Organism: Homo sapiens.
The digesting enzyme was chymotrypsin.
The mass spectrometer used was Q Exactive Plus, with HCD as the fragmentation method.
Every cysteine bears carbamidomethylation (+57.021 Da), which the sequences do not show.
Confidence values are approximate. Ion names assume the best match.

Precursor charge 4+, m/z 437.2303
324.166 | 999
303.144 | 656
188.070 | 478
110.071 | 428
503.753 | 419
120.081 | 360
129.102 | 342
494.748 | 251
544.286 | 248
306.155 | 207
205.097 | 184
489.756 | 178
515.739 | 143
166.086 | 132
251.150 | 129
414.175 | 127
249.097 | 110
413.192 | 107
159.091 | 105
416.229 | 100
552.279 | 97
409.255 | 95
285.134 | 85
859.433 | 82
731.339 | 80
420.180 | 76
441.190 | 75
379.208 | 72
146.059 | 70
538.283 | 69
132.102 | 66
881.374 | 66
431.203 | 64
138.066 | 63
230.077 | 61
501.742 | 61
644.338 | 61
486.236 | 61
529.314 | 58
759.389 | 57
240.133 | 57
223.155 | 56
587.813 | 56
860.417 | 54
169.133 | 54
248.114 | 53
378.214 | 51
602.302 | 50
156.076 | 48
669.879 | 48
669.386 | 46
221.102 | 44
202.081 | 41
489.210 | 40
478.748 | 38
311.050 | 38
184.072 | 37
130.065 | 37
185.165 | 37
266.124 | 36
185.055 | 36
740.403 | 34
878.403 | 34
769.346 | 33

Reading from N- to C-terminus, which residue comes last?
The residue is phenylalanine (F).

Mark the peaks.
166.086: y1 +F
303.144: y2 +H
431.203: y3 +Q
544.286: y4 +I
740.403: y6 +PV
489.210: b4
602.302: b5 +L
731.339: b6 +E
859.433: b7 +K
503.753: b8++ +F
552.279: b9++ +P
285.134: y2-H2O
413.192: y3-H2O
414.175: y3-NH3
494.748: b8-H2O++
379.208: IQH internal
110.071: immonium H
120.081: immonium F

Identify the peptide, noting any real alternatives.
{"KAECLEKFPVIQHF": "secure, 99%"}

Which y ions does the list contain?
y1, y2, y3, y4 and y6.